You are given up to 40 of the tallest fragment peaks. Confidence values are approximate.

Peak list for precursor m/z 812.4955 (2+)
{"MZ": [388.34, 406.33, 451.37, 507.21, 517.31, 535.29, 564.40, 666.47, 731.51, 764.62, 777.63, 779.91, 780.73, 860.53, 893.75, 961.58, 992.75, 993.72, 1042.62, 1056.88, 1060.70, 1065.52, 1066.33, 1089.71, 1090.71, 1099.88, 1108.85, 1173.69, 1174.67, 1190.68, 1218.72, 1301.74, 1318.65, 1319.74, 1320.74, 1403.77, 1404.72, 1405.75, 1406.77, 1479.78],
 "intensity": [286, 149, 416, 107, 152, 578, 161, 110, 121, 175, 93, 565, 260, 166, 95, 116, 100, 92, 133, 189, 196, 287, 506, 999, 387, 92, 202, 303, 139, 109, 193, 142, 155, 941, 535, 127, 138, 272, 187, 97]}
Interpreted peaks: 451.37 [y1 +K[iTRAQ8plex]] | 564.40 [y2 +L] | 764.62 [y4 +TV] | 893.75 [y5 +E] | 992.75 [y6 +V] | 1089.71 [y7 +P] | 1218.72 [y8 +E] | 406.33 [b1 +[iTRAQ8plex]-T] | 535.29 [b2 +E] | 731.51 [b4 +PV] | 860.53 [b5 +E] | 961.58 [b6 +T] | 1060.70 [b7 +V] | 1173.69 [b8 +L] | 517.31 [b2-H2O] | 1042.62 [b7-H2O] | 507.21 [a2] | 1090.71 [y7 13C] | 1174.67 [b8 13C]
Likeliest peptide: [iTRAQ8plex]-TEPVETVLK[iTRAQ8plex]
Certainty: 0.99
Chemical formula: C59[13C]14H126N16[15N]2O22
Explained intensity: 47%
Backbone bonds with an ion: 8 of 8

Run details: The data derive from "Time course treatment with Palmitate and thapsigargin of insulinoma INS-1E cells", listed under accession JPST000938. Derived from Rattus rattus. Experimental condition: material: INS-1E insulinoma cells; strain: INS-1E. The protease here was trypsin. Mass spectrometer LTQ Orbitrap Velos, fragmentation CID. Fragment tolerance: 0.5 m/z.